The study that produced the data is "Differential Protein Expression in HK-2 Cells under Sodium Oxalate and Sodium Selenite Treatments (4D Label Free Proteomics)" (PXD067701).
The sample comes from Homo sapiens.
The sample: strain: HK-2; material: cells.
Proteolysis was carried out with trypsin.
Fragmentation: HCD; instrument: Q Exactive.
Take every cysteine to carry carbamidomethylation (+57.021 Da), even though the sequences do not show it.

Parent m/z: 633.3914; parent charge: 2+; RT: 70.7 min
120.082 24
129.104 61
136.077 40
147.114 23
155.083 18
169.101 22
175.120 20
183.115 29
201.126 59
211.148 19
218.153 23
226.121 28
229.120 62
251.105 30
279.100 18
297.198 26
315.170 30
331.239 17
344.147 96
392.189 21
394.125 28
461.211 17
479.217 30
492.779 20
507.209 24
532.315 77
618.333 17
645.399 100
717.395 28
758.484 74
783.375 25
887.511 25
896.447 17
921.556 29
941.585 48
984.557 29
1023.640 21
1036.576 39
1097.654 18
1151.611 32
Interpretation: PAGVSSAVIPVLR
Posterior probability: 50%
Close rivals: anything else, probability 50%
Explained peaks:
mz,ion
175.120,y1+
226.121,b3+
941.585,y9+
1097.654,y11+